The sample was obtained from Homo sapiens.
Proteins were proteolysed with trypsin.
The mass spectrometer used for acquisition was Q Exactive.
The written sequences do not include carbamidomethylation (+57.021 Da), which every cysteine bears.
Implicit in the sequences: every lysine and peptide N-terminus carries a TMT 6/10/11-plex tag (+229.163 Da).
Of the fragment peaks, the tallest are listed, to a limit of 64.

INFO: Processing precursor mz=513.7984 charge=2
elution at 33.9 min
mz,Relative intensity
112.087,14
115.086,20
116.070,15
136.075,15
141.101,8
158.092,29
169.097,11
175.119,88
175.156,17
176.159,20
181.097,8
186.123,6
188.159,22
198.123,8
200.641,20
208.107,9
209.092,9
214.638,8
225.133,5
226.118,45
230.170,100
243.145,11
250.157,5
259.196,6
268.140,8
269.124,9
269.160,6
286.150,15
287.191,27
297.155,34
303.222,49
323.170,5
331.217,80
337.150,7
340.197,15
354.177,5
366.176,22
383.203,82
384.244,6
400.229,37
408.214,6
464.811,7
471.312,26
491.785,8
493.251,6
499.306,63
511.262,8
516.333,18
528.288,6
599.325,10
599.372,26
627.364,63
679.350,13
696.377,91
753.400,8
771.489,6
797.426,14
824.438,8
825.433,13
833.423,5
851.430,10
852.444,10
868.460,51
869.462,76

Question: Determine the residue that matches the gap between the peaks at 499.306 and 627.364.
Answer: Subtraction gives 128.058, which matches the residue mass of glutamine (Q) (128.059).

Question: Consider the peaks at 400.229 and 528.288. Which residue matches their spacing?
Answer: Delta = 128.059; match: glutamine (Q) (residue mass 128.059).

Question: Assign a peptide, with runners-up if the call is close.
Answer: TPAQPQR, probability 99%

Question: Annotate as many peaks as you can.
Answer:
| m/z | ion |
|---|---|
| 230.17 | whole tag |
| 696.38 | y6 |
| 175.12 | y1 |
| 383.20 | y3-17 |
| 331.22 | b1 |
| 627.36 | b4 |
| 499.31 | b3 |
| 303.22 | a1 |
| 226.12 | internal QP |
| 400.23 | y3 |
| 297.16 | internal PAQ |
| 158.09 | y1-17 |
| 599.37 | a4 |
| 471.31 | a3 |
| 286.15 | y2-17 |
| 112.09 | imm. R-17 |
| 679.35 | y6-17 |
| 169.10 | internal PA |
| 599.33 | y5 |
| 511.26 | y4-17 |
| 141.10 | internal PA-28 |
| 198.12 | internal QP-28 |
| 528.29 | y4 |
| 354.18 | internal QPQ |

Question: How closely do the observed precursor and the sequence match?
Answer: Against the calculated m/z of 513.7983, the error is +0.2 ppm.

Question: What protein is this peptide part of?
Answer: Targeting protein for Xklp2 (TPX2, Q9ULW0), residues 113 to 119.

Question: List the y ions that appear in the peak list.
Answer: y1, y3, y4, y5 and y6.

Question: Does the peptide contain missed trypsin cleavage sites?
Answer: The peptide contains none.